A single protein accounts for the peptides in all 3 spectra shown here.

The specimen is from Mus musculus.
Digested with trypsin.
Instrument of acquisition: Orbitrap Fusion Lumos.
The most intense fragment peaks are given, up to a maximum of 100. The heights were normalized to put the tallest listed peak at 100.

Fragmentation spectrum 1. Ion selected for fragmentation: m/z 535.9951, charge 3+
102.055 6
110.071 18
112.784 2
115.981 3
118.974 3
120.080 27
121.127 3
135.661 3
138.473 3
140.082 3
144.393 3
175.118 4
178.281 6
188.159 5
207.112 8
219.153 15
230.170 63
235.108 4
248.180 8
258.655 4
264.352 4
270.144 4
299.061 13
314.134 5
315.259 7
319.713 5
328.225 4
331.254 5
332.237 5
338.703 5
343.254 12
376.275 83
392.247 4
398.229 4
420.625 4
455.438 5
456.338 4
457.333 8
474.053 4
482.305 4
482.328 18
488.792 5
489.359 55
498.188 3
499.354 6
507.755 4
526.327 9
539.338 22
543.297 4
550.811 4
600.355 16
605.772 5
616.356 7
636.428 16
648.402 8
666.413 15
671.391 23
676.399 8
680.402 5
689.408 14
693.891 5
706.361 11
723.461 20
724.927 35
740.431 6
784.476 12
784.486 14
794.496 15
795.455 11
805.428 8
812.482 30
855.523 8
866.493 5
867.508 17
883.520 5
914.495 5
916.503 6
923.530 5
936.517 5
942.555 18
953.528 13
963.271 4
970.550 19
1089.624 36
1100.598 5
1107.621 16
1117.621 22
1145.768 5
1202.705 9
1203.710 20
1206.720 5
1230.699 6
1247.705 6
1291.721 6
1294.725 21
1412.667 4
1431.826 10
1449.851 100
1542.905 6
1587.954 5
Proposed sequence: [TMT6plex]-LRPSEASFLK[TMT6plex], 99%
Matched peaks:
  102.055 immonium E
  120.080 immonium F
  230.170 cleaved tag
  314.134 internal PSE
  315.259 a1
  343.254 b1
  376.275 y1
  398.229 b5-17^2
  482.328 b2-17
  489.359 y2
  499.354 b2
  636.428 y3
  666.413 b4-17
  723.461 y4
  784.486 a5
  794.496 y5
  795.455 b5-17
  812.482 b5
  855.523 a6
  866.493 b6-17
  883.520 b6
  923.530 y6
  942.555 a7
  953.528 b7-17
  970.550 b7
  1089.624 a8
  1100.598 b8-17
  1107.621 y8
  1117.621 b8
  1202.705 a9
  1230.699 b9

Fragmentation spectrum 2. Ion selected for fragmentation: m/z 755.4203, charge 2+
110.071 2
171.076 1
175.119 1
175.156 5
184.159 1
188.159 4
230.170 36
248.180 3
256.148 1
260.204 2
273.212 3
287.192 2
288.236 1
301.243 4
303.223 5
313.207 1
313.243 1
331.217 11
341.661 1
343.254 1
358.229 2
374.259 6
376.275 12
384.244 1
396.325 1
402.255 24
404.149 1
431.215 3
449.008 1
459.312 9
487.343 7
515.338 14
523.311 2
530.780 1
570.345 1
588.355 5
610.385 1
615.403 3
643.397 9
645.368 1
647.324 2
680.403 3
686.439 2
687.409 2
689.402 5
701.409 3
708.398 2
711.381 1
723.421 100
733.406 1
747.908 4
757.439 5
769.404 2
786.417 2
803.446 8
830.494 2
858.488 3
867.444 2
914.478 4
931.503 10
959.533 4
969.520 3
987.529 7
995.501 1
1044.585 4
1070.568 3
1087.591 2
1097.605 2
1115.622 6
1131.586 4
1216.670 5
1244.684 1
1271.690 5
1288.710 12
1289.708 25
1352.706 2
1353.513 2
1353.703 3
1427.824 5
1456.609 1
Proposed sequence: [TMT6plex]-TAIQNTEM[Oxidation]K[TMT6plex], 99%
Matched peaks:
  230.170 cleaved tag
  303.223 a1
  331.217 b1
  374.259 a2
  376.275 y1
  384.244 b2-18
  402.255 b2
  459.312 y2-64
  487.343 a3
  515.338 b3
  523.311 y2
  588.355 y3-64
  615.403 a4
  643.397 b4
  689.402 y4-64
  723.421 parent-64^2
  757.439 b5
  803.446 y5-64
  830.494 a6
  858.488 b6
  867.444 y5
  931.503 y6-64
  959.533 a7
  969.520 b7-18
  987.529 b7
  995.501 y6
  1044.585 y7-64
  1070.568 b8-64
  1115.622 y8-64

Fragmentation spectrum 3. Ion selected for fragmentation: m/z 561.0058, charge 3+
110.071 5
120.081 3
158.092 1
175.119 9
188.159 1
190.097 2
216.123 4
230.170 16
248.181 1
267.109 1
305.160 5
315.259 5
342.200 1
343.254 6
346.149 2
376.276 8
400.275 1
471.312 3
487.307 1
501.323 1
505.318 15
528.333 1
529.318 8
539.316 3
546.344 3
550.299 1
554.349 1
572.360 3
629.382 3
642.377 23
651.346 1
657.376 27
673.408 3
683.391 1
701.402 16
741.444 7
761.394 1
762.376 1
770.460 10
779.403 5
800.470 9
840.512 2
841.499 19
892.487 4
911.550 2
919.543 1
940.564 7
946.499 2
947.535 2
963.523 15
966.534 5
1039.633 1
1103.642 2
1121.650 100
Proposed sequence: [TMT6plex]-LGEQIAVVHEK[TMT6plex], 99%
Matched peaks:
  110.071 immonium H
  230.170 cleaved tag
  315.259 a1
  343.254 b1
  376.276 y1
  400.275 b2
  487.307 y2-18
  501.323 a3
  505.318 y2
  529.318 b3
  629.382 a4
  642.377 y3
  657.376 b4
  741.444 y4
  770.460 b5
  840.512 y5
  841.499 b6
  911.550 y6
  940.564 b7
  1039.633 b8

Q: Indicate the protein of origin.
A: Utrophin (Utrn, E9Q6R7).